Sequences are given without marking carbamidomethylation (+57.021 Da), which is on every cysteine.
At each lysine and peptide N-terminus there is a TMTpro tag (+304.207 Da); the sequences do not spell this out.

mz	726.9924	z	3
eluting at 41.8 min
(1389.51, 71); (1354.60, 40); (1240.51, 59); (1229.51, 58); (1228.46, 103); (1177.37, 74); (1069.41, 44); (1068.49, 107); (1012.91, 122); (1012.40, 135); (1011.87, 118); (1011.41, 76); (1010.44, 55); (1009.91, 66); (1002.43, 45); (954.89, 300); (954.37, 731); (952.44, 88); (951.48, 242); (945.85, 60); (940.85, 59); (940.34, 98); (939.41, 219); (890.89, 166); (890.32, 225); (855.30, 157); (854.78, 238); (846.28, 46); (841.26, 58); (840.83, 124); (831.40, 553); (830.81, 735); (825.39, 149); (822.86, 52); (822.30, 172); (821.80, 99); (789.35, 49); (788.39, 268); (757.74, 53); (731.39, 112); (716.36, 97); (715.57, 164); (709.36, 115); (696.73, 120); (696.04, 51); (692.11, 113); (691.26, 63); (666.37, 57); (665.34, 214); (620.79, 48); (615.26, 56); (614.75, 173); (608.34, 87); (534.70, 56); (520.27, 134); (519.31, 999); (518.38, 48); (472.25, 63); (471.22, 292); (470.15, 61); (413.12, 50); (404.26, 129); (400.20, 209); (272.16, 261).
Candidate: VDPDGYCENCGHAQPR
Confidence: 99%
Modified residues: only the fixed ones | Molecular formula: C83[13C]7H136N26[15N]2O31S2 | Calculated mass: 2177.9543 Da | Precursor error: +0.5 ppm | Cleavages seen: 13 of 15 | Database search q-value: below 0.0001 | Measured neutral mass: 2177.955 Da | Stretches of unproven order: P3-D4, P15-R16
Peak labels:
272.16,y2
400.20,y3
471.22,y4
608.34,y5
665.34,y6
825.39,y7
413.12,y7(2+)
939.41,y8
470.15,y8(2+)
1068.49,y9
534.70,y9(2+)
1228.46,y10
614.75,y10(2+)
696.73,y11(2+)
830.81,y14(2+)
404.26,b1
519.31,b2
731.39,b4
788.39,b5
951.48,b6
1240.51,b8
620.79,b8(2+)
1354.60,b9
757.74,b10(2+)
854.78,b12(2+)
890.32,b13(2+)
954.37,b14(2+)
821.80,y14-18(2+)
472.25,y4 13C
520.27,b2 13C
666.37,y6 13C
789.35,b5 13C
940.34,y8 13C
952.44,b6 13C
1069.41,y9 13C
1229.51,y10 13C

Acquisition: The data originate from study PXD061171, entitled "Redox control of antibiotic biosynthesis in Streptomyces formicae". Taxon: Streptomyces formicae. Proteins were digested with trypsin. The measurements used Orbitrap Eclipse as the mass spectrometer and CID for fragmentation. Low-resolution MS/MS; allow 0.5 m/z on fragment masses.